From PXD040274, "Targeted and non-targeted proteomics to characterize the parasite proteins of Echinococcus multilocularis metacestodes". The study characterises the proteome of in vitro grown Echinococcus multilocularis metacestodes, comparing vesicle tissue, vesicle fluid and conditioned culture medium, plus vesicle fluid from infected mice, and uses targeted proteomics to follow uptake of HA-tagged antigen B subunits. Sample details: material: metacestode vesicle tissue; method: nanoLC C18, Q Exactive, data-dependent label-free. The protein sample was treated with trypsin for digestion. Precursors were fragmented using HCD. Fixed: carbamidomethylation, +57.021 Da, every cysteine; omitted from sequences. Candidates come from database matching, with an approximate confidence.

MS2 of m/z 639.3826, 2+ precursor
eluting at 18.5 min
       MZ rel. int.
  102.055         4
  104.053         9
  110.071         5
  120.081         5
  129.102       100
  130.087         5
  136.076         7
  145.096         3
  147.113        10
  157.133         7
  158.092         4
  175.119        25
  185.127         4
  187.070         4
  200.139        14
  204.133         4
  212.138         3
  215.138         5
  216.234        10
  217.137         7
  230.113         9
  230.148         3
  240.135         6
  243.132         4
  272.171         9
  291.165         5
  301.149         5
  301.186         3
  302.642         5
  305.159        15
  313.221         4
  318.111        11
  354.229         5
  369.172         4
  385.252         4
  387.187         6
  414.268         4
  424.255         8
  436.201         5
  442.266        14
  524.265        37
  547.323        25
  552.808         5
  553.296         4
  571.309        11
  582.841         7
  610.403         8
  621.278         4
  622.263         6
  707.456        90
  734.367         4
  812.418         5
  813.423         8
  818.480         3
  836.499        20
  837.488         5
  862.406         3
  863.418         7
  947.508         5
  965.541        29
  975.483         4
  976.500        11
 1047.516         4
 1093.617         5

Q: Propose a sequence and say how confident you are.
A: {"LAKEEPPKLPR": "99%"}

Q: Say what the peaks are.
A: {"102.055": "imm. E", "157.133": "a2", "158.092": "y1-NH3", "175.119": "y1", "185.127": "b2", "200.139": "internal-AK", "272.171": "y2", "313.221": "b3", "354.229": "y6++", "385.252": "y3", "387.187": "internal-KEE", "414.268": "a4", "424.255": "b4-H2O", "442.266": "b4", "547.323": "y9++", "553.296": "b5-H2O", "571.309": "b5", "582.841": "y10++", "610.403": "y5", "707.456": "y6", "836.499": "y7", "965.541": "y8"}

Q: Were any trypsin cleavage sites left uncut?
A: 2, C-terminal to K3 and K8.

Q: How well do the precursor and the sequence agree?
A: Computed m/z 639.3824, giving +0.3 ppm error.

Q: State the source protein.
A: Mitochondrial import receptor subunit tom70 (EmuJ_001104500, A0A068YET1), residues 183 to 193.

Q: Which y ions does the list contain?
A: y1, y2, y3, y5, y6, y7, y8, y9 and y10.